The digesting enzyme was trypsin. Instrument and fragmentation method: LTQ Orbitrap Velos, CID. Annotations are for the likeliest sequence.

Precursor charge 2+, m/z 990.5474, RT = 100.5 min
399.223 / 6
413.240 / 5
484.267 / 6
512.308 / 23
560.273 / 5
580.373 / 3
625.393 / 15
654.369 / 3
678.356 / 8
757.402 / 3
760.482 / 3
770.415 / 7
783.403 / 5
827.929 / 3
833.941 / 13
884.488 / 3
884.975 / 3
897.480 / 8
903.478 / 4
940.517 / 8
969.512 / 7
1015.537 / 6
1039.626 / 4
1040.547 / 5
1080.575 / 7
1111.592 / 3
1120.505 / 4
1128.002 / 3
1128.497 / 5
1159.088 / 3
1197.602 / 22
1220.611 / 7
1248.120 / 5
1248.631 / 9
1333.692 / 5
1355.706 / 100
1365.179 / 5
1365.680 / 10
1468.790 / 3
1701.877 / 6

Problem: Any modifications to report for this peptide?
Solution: None to report.

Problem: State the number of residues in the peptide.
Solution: Number of residues: 19.

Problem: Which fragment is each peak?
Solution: internal-VIDA 399.223, internal-IDAI 413.240, y4 484.267, b5 512.308, b6 625.393, y6 654.369, y13++ 678.356, y15++ 770.415, y7 783.403, y16++ 827.929, y9 969.512, y10 1040.547, y11 1111.592, y13 1355.706, y14 1468.790

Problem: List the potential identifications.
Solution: LVIDAIPFAASVEAVATHR [firm]

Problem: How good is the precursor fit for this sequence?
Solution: The error is -1.9 ppm relative to the theoretical m/z of 990.5493.

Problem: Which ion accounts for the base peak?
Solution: The peak at m/z 1355.706 is the ion y13, which here means the last 13 residues (PFAASVEAVATHR), charge 1+.

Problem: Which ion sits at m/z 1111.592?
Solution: m/z 1111.592 represents y11, namely the last 11 residues (AASVEAVATHR), charge 1+.